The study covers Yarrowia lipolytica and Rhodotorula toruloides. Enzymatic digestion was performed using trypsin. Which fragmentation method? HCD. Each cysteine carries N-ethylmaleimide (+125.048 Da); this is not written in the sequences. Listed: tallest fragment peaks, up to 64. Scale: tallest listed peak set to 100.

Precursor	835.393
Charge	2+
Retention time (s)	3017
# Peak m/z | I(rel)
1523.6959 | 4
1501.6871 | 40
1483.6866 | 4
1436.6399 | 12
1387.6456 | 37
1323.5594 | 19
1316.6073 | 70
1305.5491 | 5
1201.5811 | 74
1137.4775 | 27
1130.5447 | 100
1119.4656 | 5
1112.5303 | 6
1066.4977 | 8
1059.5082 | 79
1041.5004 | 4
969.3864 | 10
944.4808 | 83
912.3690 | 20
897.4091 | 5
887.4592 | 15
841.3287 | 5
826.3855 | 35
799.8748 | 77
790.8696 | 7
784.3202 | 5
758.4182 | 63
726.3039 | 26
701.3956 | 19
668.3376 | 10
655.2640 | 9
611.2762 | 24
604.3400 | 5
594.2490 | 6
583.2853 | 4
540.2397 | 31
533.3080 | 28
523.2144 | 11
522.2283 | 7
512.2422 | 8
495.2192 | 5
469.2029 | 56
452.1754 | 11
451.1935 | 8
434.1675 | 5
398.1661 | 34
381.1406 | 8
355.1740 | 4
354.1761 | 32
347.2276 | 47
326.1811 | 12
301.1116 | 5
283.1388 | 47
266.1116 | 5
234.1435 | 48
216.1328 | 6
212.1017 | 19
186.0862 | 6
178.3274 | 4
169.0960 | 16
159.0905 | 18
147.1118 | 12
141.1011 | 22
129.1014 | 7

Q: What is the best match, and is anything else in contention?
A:
1. APNADAADGEGPAWLSK - 99%

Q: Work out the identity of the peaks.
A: 147.1118 = y1 +K, 234.1435 = y2 +S, 347.2276 = y3 +L, 533.3080 = y4 +W, 604.3400 = y5 +A, 701.3956 = y6 +P, 758.4182 = y7 +G, 887.4592 = y8 +E, 944.4808 = y9 +G, 1059.5082 = y10 +D, 1130.5447 = y11 +A, 1201.5811 = y12 +A, 1316.6073 = y13 +D, 1387.6456 = y14 +A, 1501.6871 = y15 +N, 799.8748 = y16++ +P, 169.0960 = b2 +AP, 283.1388 = b3 +N, 354.1761 = b4 +A, 469.2029 = b5 +D, 540.2397 = b6 +A, 611.2762 = b7 +A, 726.3039 = b8 +D, 912.3690 = b10 +GE, 969.3864 = b11 +G, 1137.4775 = b13 +PA, 1323.5594 = b14 +W, 1436.6399 = b15 +L, 129.1014 = y1-H2O, 216.1328 = y2-H2O, 1041.5004 = y10-H2O, 1112.5303 = y11-H2O, 1483.6866 = y15-H2O, 790.8696 = y16-H2O++, 266.1116 = b3-NH3, 451.1935 = b5-H2O, 452.1754 = b5-NH3, 522.2283 = b6-H2O, 523.2144 = b6-NH3, 594.2490 = b7-NH3, 1119.4656 = b13-H2O, 1305.5491 = b14-H2O, 141.1011 = a2, 326.1811 = a4, 512.2422 = a6, 583.2853 = a7, 826.3855 = parent-H2O++, 186.0862 = internal NA, 212.1017 = internal PN, 301.1116 = internal NAD, 355.1740 = internal PAW, 398.1661 = internal PNAD, 159.0905 = W immonium